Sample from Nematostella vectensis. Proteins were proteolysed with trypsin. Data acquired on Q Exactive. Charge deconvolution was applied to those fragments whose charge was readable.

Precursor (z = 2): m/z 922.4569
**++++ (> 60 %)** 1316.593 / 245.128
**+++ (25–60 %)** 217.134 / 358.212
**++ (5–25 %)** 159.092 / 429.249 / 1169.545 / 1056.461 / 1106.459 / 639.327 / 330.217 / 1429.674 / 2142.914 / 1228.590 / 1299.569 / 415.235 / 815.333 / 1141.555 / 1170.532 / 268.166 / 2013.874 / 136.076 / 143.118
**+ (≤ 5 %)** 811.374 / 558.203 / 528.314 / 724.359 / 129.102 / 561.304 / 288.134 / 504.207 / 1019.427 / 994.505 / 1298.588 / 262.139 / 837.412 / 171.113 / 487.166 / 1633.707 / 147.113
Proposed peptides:
1. AVPFIPISGFHGDNMLE (confidence 90%)
Molecular formula: C85H126N20O24S; Theoretical neutral mass: 1842.8975 Da; Precursor error: +1.0 ppm; Explained intensity: 45%; Precursor neutral mass: 1842.899 Da; Stretches of unproven order: A1-V2, P6-I7, G9-F10, H11-E17
Interpreted peaks: 143.118 a2, 171.113 b2, 268.166 b3, 358.212 internal-PFI, 415.235 b4, 528.314 b5, 639.327 internal-PISGFH, 815.333 y7, 837.412 y15^2, 1019.427 y9, 1106.459 y10, 1298.588 y12-H2O, 1299.569 y12-NH3, 1316.593 y12, 1429.674 y13